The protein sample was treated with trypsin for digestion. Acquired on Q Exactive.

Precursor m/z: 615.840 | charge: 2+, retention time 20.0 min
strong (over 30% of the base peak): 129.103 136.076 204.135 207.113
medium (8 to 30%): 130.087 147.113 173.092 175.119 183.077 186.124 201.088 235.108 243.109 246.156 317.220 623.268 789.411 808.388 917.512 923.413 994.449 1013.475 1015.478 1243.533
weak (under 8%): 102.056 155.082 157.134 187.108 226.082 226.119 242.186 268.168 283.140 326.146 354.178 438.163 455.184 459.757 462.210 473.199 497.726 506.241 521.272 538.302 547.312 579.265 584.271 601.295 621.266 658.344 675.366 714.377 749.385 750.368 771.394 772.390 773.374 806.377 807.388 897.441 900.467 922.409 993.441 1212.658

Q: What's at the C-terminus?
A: Lysine [K].

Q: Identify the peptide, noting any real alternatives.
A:
- EAIKNQTELGK: 0.99

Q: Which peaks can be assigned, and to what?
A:
m/z 147.113: y1 +K
m/z 204.135: y2 +G
m/z 317.220: y3 +L
m/z 547.312: y5 +TE
m/z 675.366: y6 +Q
m/z 789.411: y7 +N
m/z 917.512: y8 +K
m/z 201.088: b2 +EA
m/z 129.103: y1-H2O
m/z 130.087: y1-NH3
m/z 186.124: y2-H2O
m/z 187.108: y2-NH3
m/z 658.344: y6-NH3
m/z 771.394: y7-H2O
m/z 772.390: y7-NH3
m/z 183.077: b2-H2O
m/z 538.302: b5-H2O
m/z 897.441: b8-NH3
m/z 102.056: a1
m/z 173.092: a2
m/z 473.199: int. NQTE

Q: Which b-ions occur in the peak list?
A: b2.

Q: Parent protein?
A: Adenylate kinase (adk, A0A0B7GTS1, Treponema phagedenis), residues 37 to 47.

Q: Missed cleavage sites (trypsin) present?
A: Missed sites: 1, after K4.

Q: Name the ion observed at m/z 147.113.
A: mz=147.113; ion=y1; description=the last residue (K), charge 1+